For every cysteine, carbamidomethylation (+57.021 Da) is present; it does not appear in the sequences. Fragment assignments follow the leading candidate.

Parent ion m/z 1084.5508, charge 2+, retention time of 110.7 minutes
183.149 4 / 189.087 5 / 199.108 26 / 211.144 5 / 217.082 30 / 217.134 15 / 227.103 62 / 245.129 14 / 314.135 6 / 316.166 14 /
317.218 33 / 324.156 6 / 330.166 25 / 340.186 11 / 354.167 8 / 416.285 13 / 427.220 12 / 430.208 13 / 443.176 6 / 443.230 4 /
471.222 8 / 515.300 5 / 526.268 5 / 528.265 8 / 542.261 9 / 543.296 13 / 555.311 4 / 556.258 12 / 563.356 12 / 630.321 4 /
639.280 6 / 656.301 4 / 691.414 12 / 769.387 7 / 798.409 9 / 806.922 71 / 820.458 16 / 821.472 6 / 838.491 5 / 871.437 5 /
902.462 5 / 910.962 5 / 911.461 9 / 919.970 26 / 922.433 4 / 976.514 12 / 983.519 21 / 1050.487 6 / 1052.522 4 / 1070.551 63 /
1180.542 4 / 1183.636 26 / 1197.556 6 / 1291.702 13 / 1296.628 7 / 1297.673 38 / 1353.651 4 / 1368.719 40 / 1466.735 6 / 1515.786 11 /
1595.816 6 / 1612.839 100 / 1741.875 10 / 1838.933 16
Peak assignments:
y3 317.218
y4 416.285
y5 563.356
y6 691.414
y7 820.458
y8 983.519
y9 1070.551
y10 1183.636
y11 1297.673
y12 1368.719
y13 1515.786
y14 1612.839
y14++ 806.922
y15 1741.875
y16 1838.933
y16++ 919.970
y17++ 976.514
b2 217.082
b3 330.166
b4 427.220
b5 556.258
y14-NH3 1595.816
y14-NH3++ 798.409
y16-H2O++ 910.962
y16-NH3++ 911.461
a2 189.087
a5 528.265
internal-LP-CO 183.149
internal-PE-CO 199.108
internal-LP 211.144
internal-PF-CO 217.134
internal-PE 227.103
internal-PF 245.129
internal-PFA 316.166
internal-PEP 324.156
internal-LPE 340.186
internal-PFAN 430.208
internal-PEPF 471.222
internal-PEPFA 542.261
internal-PFANL 543.296
internal-PFANLS 630.321
internal-PEPFAN 656.301
Peptide: TDLPEPFANLSYEQFVGIK
Assignment confidence: 0.99
Mods: none | Elemental formula: C101H150N22O31 | Theoretical neutral mass: 2167.0837 Da | Share of listed intensity explained: 87% | Cleavages seen: 15 of 18 | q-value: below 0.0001 | Precursor neutral mass: 2167.087 Da

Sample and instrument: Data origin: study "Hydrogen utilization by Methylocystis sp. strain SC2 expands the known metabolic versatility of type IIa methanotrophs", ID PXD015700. Taxonomy: Methylocystis hydrogenophila. Sample details: strain: SC2; material: cells. Digestion protease: trypsin. Spectra were acquired on Q Exactive.